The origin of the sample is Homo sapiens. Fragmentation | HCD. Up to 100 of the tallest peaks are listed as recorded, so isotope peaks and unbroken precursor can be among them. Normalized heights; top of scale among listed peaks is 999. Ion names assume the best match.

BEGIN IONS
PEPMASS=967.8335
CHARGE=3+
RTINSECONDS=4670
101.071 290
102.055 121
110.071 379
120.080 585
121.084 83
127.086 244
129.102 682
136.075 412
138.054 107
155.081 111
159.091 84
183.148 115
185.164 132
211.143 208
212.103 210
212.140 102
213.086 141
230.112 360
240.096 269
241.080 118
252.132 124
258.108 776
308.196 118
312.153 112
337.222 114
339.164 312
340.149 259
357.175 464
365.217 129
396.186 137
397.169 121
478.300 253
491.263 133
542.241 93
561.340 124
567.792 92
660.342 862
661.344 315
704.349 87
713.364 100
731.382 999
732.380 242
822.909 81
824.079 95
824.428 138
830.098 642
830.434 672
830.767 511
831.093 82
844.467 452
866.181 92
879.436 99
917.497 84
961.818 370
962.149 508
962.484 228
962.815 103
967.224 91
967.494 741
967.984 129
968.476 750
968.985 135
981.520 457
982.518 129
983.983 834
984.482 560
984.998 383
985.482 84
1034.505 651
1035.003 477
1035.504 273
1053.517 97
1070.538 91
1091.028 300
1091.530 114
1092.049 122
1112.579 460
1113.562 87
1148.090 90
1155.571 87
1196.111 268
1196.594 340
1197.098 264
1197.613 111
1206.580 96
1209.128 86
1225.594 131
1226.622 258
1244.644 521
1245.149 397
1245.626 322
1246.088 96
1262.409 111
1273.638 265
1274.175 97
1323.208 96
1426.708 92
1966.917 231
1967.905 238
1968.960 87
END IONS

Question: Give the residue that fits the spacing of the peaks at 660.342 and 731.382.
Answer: A gap of 71.040 fits alanine (A), residue mass 71.037.

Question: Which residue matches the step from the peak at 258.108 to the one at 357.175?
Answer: A residue mass of 99.068, that of valine (V), matches the observed gap of 99.067.

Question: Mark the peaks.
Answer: 660.342 y5, 731.382 y6, 844.467 y7, 981.520 y8, 491.263 y8 2+, 713.364 y12 2+, 983.983 y17 2+, 1034.505 y18 2+, 1196.111 y21 2+, 1244.644 y22 2+, 258.108 b2, 357.175 b3, 240.096 b2-H2O, 241.080 b2-NH3, 339.164 b3-H2O, 340.149 b3-NH3, 396.186 b4-H2O, 397.169 b4-NH3, 704.349 b7-NH3, 917.497 b9-H2O, 101.071 a1, 230.112 a2, 961.818 precursor-H2O 3+, 127.086 int. GP-CO, 155.081 int. GP, 183.148 int. PL-CO, 211.143 int. PL, 252.132 int. GPP, 308.196 int. PPL, 365.217 int. GPPL, 542.241 int. PLSED, 102.055 immonium E, 110.071 immonium H, 159.091 immonium W, 661.344 y5 iso1, 732.380 y6 iso1, 962.149 precursor-H2O 3+ iso1, 962.484 precursor-H2O 3+ iso2, 962.815 precursor-H2O 3+ iso3, 982.518 y8 iso1, 984.482 y17 2+ iso1, 1035.003 y18 2+ iso1, 1035.504 y18 2+ iso2, 1245.149 y22 2+ iso1

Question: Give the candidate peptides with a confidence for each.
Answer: QEVGPPLLTPLSEDAEIMHLAPWTTR
Conf.: near certain

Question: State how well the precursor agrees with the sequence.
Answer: With a calculated m/z of 967.8320, the error comes to +1.5 ppm.

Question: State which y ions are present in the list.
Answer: y5, y6, y7, y8, y12, y17, y18, y21 and y22.